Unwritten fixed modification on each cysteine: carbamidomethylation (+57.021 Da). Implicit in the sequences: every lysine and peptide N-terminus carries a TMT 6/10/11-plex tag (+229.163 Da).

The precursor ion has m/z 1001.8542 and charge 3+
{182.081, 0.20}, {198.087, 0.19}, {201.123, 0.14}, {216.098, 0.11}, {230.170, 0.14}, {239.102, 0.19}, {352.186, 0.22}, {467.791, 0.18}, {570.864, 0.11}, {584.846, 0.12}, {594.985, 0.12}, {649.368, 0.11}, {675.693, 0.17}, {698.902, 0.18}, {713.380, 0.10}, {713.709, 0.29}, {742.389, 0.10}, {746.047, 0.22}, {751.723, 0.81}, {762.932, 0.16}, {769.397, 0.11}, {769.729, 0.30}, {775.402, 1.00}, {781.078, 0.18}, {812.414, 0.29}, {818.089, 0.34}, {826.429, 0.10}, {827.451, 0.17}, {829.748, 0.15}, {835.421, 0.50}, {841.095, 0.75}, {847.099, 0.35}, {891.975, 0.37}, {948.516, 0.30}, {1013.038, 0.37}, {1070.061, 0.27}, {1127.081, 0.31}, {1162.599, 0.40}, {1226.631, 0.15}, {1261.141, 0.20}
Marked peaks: 1162.599 is b16^2+ | 891.975 is b11^2+ | 1013.038 is b13^2+ | 1127.081 is b15^2+ | 948.516 is b12^2+ | 1070.061 is b14^2+ | 352.186 is y3 | 182.081 is y1 | 1261.141 is b18-H2O^2+ | 239.102 is y2 | 698.902 is b8^2+ | 467.791 is b4^2+ | 827.451 is b10^2+ | 762.932 is b9^2+ | 1226.631 is b17^2+ | 230.170 is tag ion | 584.846 is b6^2+ | 649.368 is b7^2+
Best candidate: SYPKPHEVQEELENNAQSILGY
How sure: 0.99
Precursor error: +0.6 ppm
Share of listed intensity explained: 39%
Bonds covered: 16 of 21
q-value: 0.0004
Protein: Malate synthase G (glcB, A0ABX6NK01)
Residues: 586-607
Organism: Oceanidesulfovibrio marinus
Order not fixed by the main ion series: S1-K4, P5-H6, S18-I19

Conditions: The origin of the sample is Oceanidesulfovibrio marinus. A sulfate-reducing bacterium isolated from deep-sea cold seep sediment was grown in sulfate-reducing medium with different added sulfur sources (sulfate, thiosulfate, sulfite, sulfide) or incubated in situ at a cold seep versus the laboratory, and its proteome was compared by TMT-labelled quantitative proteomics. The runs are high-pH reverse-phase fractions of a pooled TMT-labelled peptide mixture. The peptides result from digestion with trypsin. Fragment spectra were generated by HCD and measured on Q Exactive Plus.